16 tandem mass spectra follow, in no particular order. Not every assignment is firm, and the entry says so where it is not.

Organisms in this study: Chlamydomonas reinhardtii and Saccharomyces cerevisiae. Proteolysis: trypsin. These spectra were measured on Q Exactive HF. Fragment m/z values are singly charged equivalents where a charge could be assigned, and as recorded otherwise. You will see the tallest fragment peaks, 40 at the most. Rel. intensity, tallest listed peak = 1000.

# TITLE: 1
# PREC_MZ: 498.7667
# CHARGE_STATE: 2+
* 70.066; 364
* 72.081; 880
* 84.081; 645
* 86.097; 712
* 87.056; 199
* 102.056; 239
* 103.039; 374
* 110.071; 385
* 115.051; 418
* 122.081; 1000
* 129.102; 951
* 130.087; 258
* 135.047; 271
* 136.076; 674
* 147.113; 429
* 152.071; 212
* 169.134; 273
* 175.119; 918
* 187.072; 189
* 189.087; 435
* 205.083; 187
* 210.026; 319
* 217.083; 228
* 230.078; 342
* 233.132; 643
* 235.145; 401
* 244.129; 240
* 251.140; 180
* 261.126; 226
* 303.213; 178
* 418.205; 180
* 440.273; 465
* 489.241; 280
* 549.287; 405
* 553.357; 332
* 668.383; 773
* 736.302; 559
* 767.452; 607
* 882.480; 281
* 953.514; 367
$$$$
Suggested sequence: [Carbamyl]-ADVDLHKR
Estimated confidence: 0.85
Also possible: none of these - 0.15
Measured neutral mass: 995.519 Da
Matched peaks:
72.081: imm V
84.081: imm K-NH3
86.097: imm L/I
87.056: a1
110.071: imm H
115.051: b1
175.119: y1
230.078: b2
303.213: y2
440.273: y3
553.357: y4
668.383: y5
767.452: y6
882.480: y7

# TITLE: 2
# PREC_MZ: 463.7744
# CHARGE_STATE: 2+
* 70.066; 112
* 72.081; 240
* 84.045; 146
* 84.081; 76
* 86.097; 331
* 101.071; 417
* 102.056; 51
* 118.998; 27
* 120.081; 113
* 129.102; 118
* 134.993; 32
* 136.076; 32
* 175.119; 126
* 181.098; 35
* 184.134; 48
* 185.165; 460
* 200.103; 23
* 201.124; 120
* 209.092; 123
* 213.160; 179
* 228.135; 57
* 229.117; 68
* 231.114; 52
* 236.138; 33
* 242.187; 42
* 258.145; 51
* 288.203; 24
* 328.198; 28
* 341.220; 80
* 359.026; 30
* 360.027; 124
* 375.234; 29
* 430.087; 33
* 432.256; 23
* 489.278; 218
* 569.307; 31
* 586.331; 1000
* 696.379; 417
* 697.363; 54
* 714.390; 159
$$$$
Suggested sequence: [Carbamyl]-ALIPTNVR
Estimated confidence: 0.85
Also possible: none of these - 0.15
Measured neutral mass: 925.534 Da
Matched peaks:
70.066: imm P
72.081: imm V
86.097: imm L/I
175.119: y1
228.135: b2
236.138: y4-H2O^2
341.220: b3
489.278: y4
569.307: y5-NH3
586.331: y5

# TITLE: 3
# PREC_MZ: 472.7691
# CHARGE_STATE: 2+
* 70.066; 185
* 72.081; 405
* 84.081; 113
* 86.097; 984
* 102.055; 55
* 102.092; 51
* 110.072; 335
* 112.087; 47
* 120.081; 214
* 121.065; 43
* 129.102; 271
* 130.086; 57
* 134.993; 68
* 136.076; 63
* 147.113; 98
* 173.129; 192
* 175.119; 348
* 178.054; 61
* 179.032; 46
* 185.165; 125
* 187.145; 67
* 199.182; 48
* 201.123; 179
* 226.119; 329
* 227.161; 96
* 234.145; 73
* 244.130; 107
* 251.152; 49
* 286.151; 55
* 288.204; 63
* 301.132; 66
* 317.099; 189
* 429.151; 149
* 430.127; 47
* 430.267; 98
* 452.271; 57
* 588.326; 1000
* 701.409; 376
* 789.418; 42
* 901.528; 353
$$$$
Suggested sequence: [Carbamyl]-SLLHYLR
Estimated confidence: 0.85
Also possible: none of these - 0.15
Measured neutral mass: 943.524 Da
Matched peaks:
86.097: imm L/I
110.072: imm H
112.087: imm R-NH3
136.076: imm Y
175.119: y1
226.119: b2-H2O
244.130: b2
251.152: internal LH
286.151: y4-NH3^2
288.204: y2
301.132: internal HY
588.326: y4
701.409: y5

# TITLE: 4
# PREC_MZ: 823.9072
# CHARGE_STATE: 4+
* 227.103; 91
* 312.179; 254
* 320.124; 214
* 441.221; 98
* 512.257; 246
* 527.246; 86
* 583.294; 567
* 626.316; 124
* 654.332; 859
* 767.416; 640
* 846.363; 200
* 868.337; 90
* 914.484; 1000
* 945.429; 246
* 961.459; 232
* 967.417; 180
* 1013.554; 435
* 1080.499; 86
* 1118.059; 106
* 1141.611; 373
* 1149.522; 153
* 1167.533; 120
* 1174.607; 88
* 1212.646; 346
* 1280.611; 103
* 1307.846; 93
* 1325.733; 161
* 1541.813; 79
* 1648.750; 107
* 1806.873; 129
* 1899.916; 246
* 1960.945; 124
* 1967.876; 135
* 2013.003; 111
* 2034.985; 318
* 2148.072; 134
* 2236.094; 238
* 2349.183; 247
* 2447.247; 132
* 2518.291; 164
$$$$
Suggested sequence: FGDPETQAVLSLLDDQTDLAQVFLAAAEHR and a sodium ion in place of a proton (+21.982 Da), position not fixed by the fragments
Estimated confidence: 0.90
Measured neutral mass: 3291.600 Da
Matched peaks:
227.103: internal PE
312.179: y2
320.124: b3
441.221: y3
512.257: y4
527.246: internal PETQA
583.294: y5
626.316: internal PETQAV
654.332: y6
767.416: y7
846.363: b8
914.484: y8
945.429: b9
961.459: y17^2
1013.554: y9
1118.059: y20^2
1141.611: y10
1174.607: y21^2
1212.646: y11
1325.733: y12
1541.813: y14
1806.873: y16
1967.876: b18
2034.985: y18
2148.072: y19
2447.247: y22
2518.291: y23

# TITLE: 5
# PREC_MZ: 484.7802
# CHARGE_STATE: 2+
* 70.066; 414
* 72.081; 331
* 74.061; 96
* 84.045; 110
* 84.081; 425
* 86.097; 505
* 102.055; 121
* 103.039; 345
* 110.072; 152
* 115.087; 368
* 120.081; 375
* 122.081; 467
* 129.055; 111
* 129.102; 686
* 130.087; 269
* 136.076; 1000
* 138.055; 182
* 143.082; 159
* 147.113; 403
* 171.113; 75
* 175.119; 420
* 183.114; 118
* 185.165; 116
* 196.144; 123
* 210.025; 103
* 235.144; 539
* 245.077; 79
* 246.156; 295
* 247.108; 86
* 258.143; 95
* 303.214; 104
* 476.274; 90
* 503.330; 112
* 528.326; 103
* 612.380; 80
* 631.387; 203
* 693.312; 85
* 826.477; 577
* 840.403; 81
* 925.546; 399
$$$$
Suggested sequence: [Carbamyl]-VPRPVTEK
Estimated confidence: 0.35
Also possible: none of these - 0.65
Measured neutral mass: 967.546 Da
Matched peaks:
70.066: imm P
72.081: imm V
74.061: imm T
84.045: imm E-H2O
84.081: imm K-NH3
102.055: imm E
115.087: a1
129.102: y1-H2O
130.087: y1-NH3
143.082: b1
147.113: y1
258.143: y2-H2O
476.274: y4
826.477: y7

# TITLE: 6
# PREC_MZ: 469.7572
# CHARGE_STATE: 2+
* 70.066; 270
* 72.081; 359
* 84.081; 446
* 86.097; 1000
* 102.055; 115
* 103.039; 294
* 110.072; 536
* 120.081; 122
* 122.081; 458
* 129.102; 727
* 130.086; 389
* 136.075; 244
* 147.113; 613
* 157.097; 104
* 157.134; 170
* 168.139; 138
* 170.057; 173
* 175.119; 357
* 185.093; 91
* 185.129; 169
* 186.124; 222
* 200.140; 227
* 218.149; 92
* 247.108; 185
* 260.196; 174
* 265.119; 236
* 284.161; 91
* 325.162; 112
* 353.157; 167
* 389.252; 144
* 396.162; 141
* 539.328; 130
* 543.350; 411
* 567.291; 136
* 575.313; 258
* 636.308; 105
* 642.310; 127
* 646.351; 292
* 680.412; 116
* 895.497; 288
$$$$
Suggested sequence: [Carbamyl]-SGAHPSVLK
Estimated confidence: 0.85
Also possible: none of these - 0.15
Measured neutral mass: 937.500 Da
Matched peaks:
70.066: imm P
72.081: imm V
84.081: imm K-NH3
86.097: imm L/I
110.072: imm H
129.102: y1-H2O
130.086: y1-NH3
147.113: y1
157.097: internal PS-CO
170.057: b2-H2O
185.093: internal PS
247.108: b5^2
260.196: y2
284.161: internal PSV
396.162: b4
543.350: y5
680.412: y6

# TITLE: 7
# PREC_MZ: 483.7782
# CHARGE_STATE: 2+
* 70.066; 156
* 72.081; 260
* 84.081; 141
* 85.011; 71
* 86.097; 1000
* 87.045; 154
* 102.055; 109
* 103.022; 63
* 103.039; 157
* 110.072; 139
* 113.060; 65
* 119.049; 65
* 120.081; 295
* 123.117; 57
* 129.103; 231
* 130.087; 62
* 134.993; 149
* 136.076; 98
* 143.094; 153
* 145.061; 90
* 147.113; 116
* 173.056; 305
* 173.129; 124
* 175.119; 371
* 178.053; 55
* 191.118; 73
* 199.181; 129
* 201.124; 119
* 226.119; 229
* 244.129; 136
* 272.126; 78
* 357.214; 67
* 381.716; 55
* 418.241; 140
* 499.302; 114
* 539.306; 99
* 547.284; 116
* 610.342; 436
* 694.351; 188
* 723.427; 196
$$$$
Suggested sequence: [Carbamyl]-SLIANIHR
Estimated confidence: 0.85
Also possible: none of these - 0.15
Measured neutral mass: 965.542 Da
Matched peaks:
86.097: imm L/I
110.072: imm H
175.119: y1
226.119: b2-H2O
244.129: b2
357.214: b3
539.306: y4
610.342: y5
723.427: y6

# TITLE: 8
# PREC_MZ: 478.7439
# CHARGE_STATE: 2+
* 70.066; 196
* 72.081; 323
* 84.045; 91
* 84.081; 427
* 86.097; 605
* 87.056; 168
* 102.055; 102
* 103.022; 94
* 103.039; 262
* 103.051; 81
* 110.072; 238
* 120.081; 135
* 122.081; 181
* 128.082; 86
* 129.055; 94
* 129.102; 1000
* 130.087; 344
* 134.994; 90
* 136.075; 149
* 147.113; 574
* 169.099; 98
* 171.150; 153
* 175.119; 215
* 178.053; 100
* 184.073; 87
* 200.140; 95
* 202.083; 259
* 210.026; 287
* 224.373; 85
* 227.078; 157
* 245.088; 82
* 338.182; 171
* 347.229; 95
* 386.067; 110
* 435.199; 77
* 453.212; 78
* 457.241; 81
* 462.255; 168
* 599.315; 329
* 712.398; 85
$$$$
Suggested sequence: [Carbamyl]-SNIHDSIK
Estimated confidence: 0.90
Measured neutral mass: 955.473 Da
Matched peaks:
84.081: imm K-NH3
86.097: imm L/I
87.056: imm N
103.051: a1
110.072: imm H
129.102: y1-H2O
130.087: y1-NH3
147.113: y1
227.078: b2-H2O
245.088: b2
347.229: y3
453.212: internal IHDS
462.255: y4
599.315: y5
712.398: y6

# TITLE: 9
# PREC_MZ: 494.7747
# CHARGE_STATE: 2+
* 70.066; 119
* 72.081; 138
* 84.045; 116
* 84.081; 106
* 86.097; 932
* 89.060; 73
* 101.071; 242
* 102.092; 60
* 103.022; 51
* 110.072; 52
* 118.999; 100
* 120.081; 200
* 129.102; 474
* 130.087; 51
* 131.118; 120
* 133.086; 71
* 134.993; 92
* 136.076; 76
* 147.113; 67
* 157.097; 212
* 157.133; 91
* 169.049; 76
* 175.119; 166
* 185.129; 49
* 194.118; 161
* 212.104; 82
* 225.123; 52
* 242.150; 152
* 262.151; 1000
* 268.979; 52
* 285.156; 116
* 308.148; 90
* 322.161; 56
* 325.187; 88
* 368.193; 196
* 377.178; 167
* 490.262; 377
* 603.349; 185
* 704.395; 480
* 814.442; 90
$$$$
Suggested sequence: [Carbamyl]-LQTIIDSR
Estimated confidence: 0.90
Measured neutral mass: 987.535 Da
Matched peaks:
84.045: imm Q-NH3
86.097: imm L/I
101.071: imm Q
129.102: a1
157.097: b1
175.119: y1
262.151: y2
285.156: b2
368.193: b3-H2O
377.178: y3
490.262: y4
603.349: y5
704.395: y6

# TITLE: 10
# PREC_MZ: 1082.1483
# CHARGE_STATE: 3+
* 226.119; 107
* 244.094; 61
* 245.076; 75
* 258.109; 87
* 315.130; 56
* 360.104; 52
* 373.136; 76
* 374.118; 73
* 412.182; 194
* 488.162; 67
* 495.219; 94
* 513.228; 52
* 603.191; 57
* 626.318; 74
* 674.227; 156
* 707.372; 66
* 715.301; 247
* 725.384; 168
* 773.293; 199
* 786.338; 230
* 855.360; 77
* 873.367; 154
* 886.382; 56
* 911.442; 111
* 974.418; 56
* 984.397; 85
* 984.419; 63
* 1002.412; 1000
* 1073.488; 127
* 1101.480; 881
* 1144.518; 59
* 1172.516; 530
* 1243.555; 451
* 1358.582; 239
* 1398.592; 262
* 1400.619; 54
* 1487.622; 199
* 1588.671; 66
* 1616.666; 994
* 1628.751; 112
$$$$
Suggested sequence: DRAEQDASEVAADEEPQGETLVADQEDDVI
Estimated confidence: 0.90
Measured neutral mass: 3243.423 Da
Matched peaks:
226.119: internal PQ
244.094: internal QD
245.076: internal DE
258.109: internal EQ
315.130: internal QDA
360.104: internal EDD
373.136: internal EQD
374.118: internal DEE
412.182: internal EPQG
488.162: internal DQED
513.228: internal PQGET
626.318: internal PQGETL
715.301: b6
786.338: b7
855.360: b8-H2O
873.367: b8
886.382: y8-H2O
974.418: a9
984.397: b9-H2O
1002.412: b9
1073.488: a10
1101.480: b10
1144.518: a11
1172.516: b11
1243.555: b12
1358.582: b13
1487.622: b14
1588.671: a15
1616.666: b15
1628.751: y15

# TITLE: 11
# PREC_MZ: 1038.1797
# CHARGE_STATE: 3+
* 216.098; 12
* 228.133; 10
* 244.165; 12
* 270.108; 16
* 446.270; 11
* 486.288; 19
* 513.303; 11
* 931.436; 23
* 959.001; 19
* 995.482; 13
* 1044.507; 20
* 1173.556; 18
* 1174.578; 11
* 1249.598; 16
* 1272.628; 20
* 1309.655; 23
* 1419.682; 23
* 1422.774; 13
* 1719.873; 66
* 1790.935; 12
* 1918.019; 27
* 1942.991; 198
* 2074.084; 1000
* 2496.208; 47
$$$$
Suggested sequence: DTASQISATVSEMAPDVVSKVESFADALSR picked at isotope +1
Estimated confidence: 0.60
Also possible: none of these - 0.40
Measured neutral mass: 3111.517 Da (M+1 peak)
Matched peaks:
270.108: b3-H2O
446.270: y4
995.482: y9
1309.655: y12
1719.873: y16
1790.935: y17
2496.208: y24

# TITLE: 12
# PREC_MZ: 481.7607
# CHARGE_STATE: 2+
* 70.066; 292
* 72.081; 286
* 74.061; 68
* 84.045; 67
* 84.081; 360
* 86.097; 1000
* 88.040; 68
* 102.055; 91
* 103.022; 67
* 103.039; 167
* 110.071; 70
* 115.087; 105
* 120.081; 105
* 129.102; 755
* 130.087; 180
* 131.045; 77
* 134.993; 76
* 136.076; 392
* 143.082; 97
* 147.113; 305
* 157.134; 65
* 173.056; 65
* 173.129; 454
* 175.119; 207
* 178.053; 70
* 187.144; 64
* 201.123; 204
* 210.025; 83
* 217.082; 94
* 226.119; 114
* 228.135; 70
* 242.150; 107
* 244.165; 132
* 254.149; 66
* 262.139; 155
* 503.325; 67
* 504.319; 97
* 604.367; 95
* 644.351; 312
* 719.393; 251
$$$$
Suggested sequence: [Carbamyl]-SIDTLKDK
Estimated confidence: 0.90
Measured neutral mass: 961.507 Da
Matched peaks:
74.061: imm T
84.081: imm K-NH3
86.097: imm L/I
88.040: imm D
129.102: y1-H2O
130.087: y1-NH3
131.045: b1
147.113: y1
226.119: b2-H2O
262.139: y2
503.325: y4
604.367: y5
719.393: y6

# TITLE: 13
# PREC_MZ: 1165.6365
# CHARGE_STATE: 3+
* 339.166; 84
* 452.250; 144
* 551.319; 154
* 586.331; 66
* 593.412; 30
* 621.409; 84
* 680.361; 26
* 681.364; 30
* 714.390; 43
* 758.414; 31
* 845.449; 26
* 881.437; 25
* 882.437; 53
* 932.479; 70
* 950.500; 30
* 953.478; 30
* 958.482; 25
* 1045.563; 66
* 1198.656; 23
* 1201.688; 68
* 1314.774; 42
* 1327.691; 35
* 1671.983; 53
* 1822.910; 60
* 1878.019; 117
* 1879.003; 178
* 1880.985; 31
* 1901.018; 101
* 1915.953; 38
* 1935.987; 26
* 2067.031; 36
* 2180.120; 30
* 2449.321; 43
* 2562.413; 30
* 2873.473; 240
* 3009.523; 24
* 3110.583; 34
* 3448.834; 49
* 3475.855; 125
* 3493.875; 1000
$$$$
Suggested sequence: LYSVDTRPIIPGTYTVTVKMVGGPVWGAFRGR picked at isotope +1
Estimated confidence: 0.60
Also possible: none of these - 0.40
Measured neutral mass: 3493.888 Da (M+1 peak)
Matched peaks:
932.479: b8
1045.563: b9
1878.019: b17
1901.018: y18-NH3
2449.321: b23
2562.413: y24
3493.875: prec

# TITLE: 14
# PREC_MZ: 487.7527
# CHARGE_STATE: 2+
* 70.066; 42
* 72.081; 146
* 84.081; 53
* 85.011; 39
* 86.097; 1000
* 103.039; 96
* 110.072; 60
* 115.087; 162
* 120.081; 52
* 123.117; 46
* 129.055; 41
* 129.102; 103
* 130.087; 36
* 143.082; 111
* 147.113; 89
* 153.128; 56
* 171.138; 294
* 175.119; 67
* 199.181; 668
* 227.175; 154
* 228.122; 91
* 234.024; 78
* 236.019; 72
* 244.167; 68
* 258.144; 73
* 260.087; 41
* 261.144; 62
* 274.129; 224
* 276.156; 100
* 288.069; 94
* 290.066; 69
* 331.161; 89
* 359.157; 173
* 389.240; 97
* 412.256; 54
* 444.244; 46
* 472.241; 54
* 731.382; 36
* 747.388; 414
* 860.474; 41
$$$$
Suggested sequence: [Carbamyl]-VTSMTPAPK
Estimated confidence: 0.75
Also possible: none of these - 0.25
Measured neutral mass: 973.491 Da
Matched peaks:
70.066: imm P
72.081: imm V
84.081: imm K-NH3
115.087: a1
129.102: y1-H2O
130.087: y1-NH3
143.082: b1
147.113: y1
244.167: y2
331.161: b3
412.256: y4
731.382: y7

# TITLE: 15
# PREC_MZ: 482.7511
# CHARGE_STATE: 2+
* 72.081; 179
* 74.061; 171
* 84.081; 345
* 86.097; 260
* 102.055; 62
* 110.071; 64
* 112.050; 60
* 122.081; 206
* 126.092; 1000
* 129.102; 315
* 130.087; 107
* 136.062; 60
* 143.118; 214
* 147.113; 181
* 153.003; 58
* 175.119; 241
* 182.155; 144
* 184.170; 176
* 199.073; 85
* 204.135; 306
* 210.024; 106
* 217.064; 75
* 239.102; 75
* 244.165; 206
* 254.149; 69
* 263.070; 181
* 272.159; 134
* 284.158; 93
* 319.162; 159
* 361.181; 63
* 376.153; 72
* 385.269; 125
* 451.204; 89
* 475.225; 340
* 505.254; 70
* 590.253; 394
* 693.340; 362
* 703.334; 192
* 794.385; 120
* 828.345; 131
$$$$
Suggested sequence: K[Acetyl]TSTSVDGK
Estimated confidence: 0.85
Also possible: [Acetyl]-KTSTSVDGK - 0.05
Measured neutral mass: 963.488 Da
Matched peaks (first sequence):
72.081: imm V
74.061: imm T
84.081: imm K-NH3
126.092: imm K(ac)-NH3
129.102: y1-H2O
130.087: y1-NH3
143.118: a1
147.113: y1
204.135: y2
244.165: a2
254.149: b2-H2O
272.159: b2
319.162: y3
505.254: y5
693.340: y7
794.385: y8

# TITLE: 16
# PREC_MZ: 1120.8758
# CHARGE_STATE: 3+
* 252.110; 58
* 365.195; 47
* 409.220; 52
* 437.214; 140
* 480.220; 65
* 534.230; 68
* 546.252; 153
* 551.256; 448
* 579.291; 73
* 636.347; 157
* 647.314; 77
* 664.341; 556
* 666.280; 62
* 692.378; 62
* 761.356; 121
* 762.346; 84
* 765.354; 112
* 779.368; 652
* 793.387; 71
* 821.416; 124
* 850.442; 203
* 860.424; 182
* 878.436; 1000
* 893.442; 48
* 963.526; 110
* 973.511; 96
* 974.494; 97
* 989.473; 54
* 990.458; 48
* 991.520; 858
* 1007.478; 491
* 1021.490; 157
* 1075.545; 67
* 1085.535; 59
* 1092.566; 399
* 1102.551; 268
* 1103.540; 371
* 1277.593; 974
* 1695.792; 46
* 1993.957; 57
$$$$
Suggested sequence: LFDQTSNPTPPC[Carbamidomethyl]RTGNMTLAQVHERMMAR picked at isotope +1
Estimated confidence: 0.55
Also possible: none of these - 0.45
Measured neutral mass: 3359.606 Da (M+1 peak)
Matched peaks:
579.291: y9^2
647.314: y5-NH3
664.341: y5
793.387: y6
1277.593: y22^2